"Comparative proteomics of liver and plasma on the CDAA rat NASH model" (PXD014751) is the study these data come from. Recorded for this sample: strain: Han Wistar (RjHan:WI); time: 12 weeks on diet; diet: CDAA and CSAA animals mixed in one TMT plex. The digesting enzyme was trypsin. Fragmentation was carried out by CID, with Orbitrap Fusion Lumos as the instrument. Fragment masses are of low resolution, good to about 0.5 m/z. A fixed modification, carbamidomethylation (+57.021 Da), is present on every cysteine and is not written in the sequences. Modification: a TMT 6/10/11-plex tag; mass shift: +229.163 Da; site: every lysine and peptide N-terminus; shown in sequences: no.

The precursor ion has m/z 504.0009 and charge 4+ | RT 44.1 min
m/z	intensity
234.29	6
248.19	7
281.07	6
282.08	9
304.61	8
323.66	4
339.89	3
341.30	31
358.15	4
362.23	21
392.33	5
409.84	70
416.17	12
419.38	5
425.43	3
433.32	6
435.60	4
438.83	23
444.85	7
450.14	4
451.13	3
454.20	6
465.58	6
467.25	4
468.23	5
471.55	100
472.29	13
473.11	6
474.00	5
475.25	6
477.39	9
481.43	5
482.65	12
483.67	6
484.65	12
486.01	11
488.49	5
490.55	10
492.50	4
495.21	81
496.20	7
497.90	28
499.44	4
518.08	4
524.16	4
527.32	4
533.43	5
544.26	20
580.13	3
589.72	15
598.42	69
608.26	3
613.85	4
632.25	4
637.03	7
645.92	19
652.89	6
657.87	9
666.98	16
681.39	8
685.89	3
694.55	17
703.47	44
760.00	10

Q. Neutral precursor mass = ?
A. Mass (neutral) 2011.974 Da, computed as (m/z − 1.00728) × 4.

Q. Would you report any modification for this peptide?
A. No, none.

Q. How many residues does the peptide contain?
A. It contains 14 residues.

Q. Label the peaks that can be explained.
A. y3+ (416.17), y4+ (544.26), y5+ (681.39), y5++ (341.30), y6++ (409.84), y10++ (645.92), y11++ (703.47), y12++ (760.00), b1+ (358.15), b2+ (495.21), b3+ (608.26), b4++ (362.23), b8++ (598.42), b9++ (666.98), b9-H2O++ (657.87), b2+ isotope (496.20)

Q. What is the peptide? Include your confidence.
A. QHLDNENDHHQLQR
Confidence: firm, 99%

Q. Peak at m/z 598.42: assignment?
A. m/z 598.42: b8++, the first 8 residues (QHLDNEND), charge 2+.

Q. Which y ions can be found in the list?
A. y3, y4, y5, y6, y10, y11 and y12.